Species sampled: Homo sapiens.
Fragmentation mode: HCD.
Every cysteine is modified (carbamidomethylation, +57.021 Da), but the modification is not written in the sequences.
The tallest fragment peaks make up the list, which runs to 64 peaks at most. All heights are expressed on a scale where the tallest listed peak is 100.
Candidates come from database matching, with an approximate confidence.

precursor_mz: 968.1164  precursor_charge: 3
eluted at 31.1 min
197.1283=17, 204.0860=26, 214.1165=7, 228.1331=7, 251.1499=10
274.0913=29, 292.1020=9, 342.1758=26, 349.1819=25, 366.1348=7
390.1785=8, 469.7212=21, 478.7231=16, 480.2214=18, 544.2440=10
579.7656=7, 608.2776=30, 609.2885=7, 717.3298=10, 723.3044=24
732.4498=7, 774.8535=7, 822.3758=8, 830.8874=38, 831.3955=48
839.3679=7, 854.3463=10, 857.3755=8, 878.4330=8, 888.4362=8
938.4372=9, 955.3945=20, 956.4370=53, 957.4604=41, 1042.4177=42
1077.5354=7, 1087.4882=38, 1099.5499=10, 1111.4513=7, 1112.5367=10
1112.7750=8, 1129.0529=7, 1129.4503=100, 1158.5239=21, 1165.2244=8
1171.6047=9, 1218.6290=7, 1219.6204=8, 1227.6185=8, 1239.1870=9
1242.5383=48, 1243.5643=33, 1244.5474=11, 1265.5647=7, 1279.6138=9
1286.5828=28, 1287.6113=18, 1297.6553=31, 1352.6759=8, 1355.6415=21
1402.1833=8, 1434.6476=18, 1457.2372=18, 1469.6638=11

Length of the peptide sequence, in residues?
The peptide is 26 residues long.

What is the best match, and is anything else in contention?
HLEGMTTSVMAQFNLLSSTMDQMSSR [0.99]

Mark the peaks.
349.1819 y3+ | 480.2214 y4+ | 608.2776 y5+ | 723.3044 y6+ | 854.3463 y7+ | 955.3945 y8+ | 1042.4177 y9+ | 1129.4503 y10+ | 1242.5383 y11+ | 1355.6415 y12+ | 1469.6638 y13+ | 251.1499 b2+ | 857.3755 b8+ | 956.4370 b9+ | 478.7231 b9++ | 1087.4882 b10+ | 544.2440 b10++ | 1158.5239 b11+ | 579.7656 b11++ | 1286.5828 b12+ | 717.3298 b13++ | 830.8874 b15++ | 1111.4513 y10-H2O+ | 839.3679 b8-H2O+ | 938.4372 b9-H2O+ | 469.7212 b9-H2O++ | 822.3758 b15-NH3++ | 878.4330 b16-H2O++ | 228.1331 int(NL) | 390.1785 int(QFN) | 831.3955 b15++ 13C

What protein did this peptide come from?
Tumor protein p73 (TP73, O15350), residues 53 to 78.

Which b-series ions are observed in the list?
b2, b8, b9, b10, b11, b12, b13 and b15.